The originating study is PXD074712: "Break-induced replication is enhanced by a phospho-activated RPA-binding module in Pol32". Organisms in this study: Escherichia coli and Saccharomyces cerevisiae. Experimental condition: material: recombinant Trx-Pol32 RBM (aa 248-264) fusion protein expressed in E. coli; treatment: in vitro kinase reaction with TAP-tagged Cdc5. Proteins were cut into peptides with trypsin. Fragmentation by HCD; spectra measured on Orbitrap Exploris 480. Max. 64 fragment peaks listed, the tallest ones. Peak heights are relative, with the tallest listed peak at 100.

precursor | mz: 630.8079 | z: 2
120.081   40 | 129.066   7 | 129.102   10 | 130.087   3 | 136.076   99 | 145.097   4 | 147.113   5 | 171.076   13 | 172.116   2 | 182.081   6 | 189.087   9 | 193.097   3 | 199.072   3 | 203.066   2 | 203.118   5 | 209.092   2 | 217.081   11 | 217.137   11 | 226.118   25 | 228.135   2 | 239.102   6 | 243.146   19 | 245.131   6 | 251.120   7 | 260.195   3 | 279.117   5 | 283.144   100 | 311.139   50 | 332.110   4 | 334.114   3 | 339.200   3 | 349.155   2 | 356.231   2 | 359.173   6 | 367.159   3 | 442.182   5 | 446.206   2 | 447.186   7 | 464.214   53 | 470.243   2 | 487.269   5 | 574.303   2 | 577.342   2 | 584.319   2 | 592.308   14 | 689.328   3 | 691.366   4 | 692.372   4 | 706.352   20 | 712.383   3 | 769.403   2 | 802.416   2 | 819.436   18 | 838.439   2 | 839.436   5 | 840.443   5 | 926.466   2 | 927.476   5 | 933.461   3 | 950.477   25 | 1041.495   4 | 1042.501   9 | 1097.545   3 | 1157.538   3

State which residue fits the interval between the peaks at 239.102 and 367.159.
The spacing comes out at 128.057. That corresponds to glutamine (Q), residue mass 128.059.

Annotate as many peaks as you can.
{"y1": 182.081, "y2": 239.102, "y3": 367.159, "y4": 464.214, "y5": 592.308, "y6": 706.352, "y7": 819.436, "y8": 950.477, "y9": 1097.545, "b2": 311.139, "b3": 442.182, "y4-H2O": 446.206, "y4-NH3": 447.186, "y6-NH3": 689.328, "y7-NH3": 802.416, "a2": 283.144, "int(ML-CO)": 217.137, "int(PQ)": 226.118, "int(LN)": 228.135, "int(NK)": 243.146, "int(ML)": 245.131, "int(FM-CO)": 251.120, "int(FM)": 279.117, "int(LNK)": 356.231, "int(MLN)": 359.173, "int(MLNK)": 487.269, "imm. F": 120.081, "imm. Y": 136.076}

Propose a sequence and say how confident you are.
YFMLNKPQGY, 99%